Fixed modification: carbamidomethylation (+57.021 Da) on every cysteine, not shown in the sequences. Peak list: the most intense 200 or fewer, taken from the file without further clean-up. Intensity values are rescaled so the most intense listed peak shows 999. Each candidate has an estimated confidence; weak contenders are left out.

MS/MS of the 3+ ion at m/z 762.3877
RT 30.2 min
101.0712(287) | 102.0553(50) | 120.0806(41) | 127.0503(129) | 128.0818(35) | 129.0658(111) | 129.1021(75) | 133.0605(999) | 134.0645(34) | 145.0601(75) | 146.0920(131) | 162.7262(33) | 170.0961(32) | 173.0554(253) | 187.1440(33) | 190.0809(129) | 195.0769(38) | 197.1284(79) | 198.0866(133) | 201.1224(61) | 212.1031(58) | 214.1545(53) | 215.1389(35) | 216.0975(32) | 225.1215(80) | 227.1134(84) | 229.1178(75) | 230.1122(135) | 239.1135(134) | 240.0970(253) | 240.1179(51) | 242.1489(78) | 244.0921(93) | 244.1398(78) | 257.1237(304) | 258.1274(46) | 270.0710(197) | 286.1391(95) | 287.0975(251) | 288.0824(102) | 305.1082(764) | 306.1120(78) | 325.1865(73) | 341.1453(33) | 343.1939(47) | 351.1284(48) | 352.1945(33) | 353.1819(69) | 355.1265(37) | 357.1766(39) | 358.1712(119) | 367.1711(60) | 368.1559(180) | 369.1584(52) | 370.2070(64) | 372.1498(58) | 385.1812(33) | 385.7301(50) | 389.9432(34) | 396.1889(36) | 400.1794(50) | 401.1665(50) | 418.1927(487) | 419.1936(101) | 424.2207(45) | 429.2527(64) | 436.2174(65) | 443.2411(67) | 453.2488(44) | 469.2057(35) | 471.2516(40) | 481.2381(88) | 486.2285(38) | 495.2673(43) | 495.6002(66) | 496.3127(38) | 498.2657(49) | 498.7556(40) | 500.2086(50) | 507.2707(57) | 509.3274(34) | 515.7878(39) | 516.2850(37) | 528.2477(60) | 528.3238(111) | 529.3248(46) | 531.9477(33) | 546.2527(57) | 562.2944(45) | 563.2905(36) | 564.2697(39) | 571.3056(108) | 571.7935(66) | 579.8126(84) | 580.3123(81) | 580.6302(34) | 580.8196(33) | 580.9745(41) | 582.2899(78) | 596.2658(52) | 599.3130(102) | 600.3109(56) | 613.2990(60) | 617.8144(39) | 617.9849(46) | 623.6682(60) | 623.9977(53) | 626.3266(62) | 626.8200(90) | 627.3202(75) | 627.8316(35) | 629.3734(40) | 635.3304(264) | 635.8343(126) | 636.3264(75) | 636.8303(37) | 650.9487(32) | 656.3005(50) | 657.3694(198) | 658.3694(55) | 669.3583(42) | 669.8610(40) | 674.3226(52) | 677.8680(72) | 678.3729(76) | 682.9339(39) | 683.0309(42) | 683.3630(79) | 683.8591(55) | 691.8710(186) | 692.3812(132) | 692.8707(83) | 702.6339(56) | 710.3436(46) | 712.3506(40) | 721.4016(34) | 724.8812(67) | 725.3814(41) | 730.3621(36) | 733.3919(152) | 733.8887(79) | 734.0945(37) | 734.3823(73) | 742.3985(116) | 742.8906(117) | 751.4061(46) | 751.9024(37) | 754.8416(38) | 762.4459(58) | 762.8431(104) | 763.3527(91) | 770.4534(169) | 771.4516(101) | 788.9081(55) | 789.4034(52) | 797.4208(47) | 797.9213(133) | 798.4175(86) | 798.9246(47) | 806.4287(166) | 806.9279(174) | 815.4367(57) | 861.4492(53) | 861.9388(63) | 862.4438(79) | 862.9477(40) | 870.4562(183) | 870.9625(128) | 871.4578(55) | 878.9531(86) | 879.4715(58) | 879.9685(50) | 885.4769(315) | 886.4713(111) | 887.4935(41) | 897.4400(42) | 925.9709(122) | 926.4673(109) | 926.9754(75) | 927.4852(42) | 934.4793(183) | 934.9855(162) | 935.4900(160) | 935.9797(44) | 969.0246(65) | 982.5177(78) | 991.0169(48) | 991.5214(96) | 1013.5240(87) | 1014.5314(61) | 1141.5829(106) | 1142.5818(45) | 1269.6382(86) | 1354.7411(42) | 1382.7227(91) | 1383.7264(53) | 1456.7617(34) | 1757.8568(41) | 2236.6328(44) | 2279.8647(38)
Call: SRGKVEIDQQQLTQQQLN[Deamidated]GN (high, 98%)
Modified residues: deamidation on N18
Chemical formula: C93H157N31O36
Error: +0.2 ppm
Intensity explained: 65%
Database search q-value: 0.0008
Protein's organism: Homo sapiens
Order taken from the database: S1-R2, G3-K4
Ion assignments:
m/z 133.0605: y1
m/z 305.1082: y3
m/z 418.1927: y4
m/z 885.4769: b8
m/z 257.1237: int(QQ)
m/z 101.0712: immonium Q
m/z 635.3304: b11 2+
m/z 173.0554: y2-NH3
m/z 287.0975: y3-H2O
m/z 657.3694: b6
m/z 691.8710: b12 2+
m/z 870.4562: b15 2+
m/z 934.4793: b16 2+
m/z 806.9279: b14 2+ isotope
m/z 770.4534: b7
m/z 806.4287: b14 2+
m/z 934.9855: b16 2+ isotope
m/z 935.4900: b16 2+ 2nd isotope
m/z 733.3919: b13-H2O 2+
m/z 230.1122: int(TQ)
m/z 797.9213: b14-NH3 2+
m/z 190.0809: y2
m/z 870.9625: b15 2+ isotope
m/z 635.8343: b11 2+ isotope
m/z 925.9709: b16-NH3 2+
m/z 358.1712: int(TQQ)
m/z 742.3985: b13 2+
m/z 528.3238: b5
m/z 926.4673: b16-NH3 2+ isotope
m/z 571.3056: b10 2+
m/z 1141.5829: b10
m/z 288.0824: y3-NH3
m/z 419.1936: y4 isotope
m/z 771.4516: b7 isotope
m/z 991.5214: b17 2+ isotope
m/z 286.1391: int(LN[Deamidated]G)
m/z 244.0921: int(DQ)
m/z 1382.7227: b12
m/z 626.8200: b11-NH3 2+
m/z 1013.5240: b9
m/z 1269.6382: b11
m/z 798.4175: b14-NH3 2+ isotope
m/z 227.1134: b2-NH3
m/z 197.1284: int(LT-H2O)
m/z 733.8887: b13-H2O 2+ isotope
m/z 683.3630: b12-NH3 2+
m/z 862.4438: b15-NH3 2+ isotope
m/z 306.1120: y3 isotope
m/z 244.1398: b2
m/z 982.5177: b17-NH3 2+
m/z 242.1489: int(QL)
m/z 926.9754: b16-NH3 2+ 2nd isotope
m/z 229.1178: int(VE)
m/z 627.3202: b11-NH3 2+ isotope
m/z 325.1865: int(QLT-H2O)
m/z 443.2411: b8 2+
m/z 370.2070: int(QQL)
m/z 429.2527: b4
m/z 861.9388: b15-NH3 2+
m/z 626.3266: b11-H2O 2+
m/z 1014.5314: b9 isotope
m/z 201.1224: int(VE-CO)
m/z 212.1031: int(TQ-H2O)
m/z 372.1498: int(DQQ)
m/z 507.2707: b9 2+
m/z 546.2527: y5
m/z 683.8591: b12-NH3 2+ isotope
m/z 871.4578: b15 2+ 2nd isotope
m/z 658.3694: b6 isotope
m/z 214.1545: int(QL-CO)
m/z 861.4492: b15-H2O 2+
m/z 1383.7264: b12 isotope
m/z 674.3226: y6
m/z 500.2086: int(DQQQ)
m/z 400.1794: y4-H2O
m/z 385.7301: b7 2+
m/z 102.0553: immonium E
m/z 401.1665: y4-NH3
m/z 498.2657: b9-H2O 2+
m/z 991.0169: b17 2+
m/z 798.9246: b14-NH3 2+ 2nd isotope
m/z 343.1939: int(QLT)
m/z 797.4208: b14-H2O 2+
m/z 258.1274: int(QQ) isotope
m/z 529.3248: b5 isotope
m/z 1142.5818: b10 isotope
m/z 562.2944: b10-H2O 2+
m/z 1354.7411: a12
m/z 927.4852: b16-NH3 2+ 3rd isotope
m/z 1757.8568: y15
m/z 862.9477: b15-NH3 2+ 2nd isotope
m/z 498.7556: b9-NH3 2+
m/z 629.3734: a6
m/z 471.2516: int(QQLT)
m/z 357.1766: int(IDQ)
m/z 486.2285: int(TQQQ)
m/z 215.1389: int(LT)
m/z 134.0645: y1 isotope
m/z 187.1440: int(LT-CO)
m/z 385.1812: int(QQQ)
m/z 216.0975: int(DQ-CO)

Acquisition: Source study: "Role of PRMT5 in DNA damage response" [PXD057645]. Source species: Homo sapiens. The protein sample was treated with trypsin for digestion. Which instrument and fragmentation? Orbitrap Exploris 240 and HCD.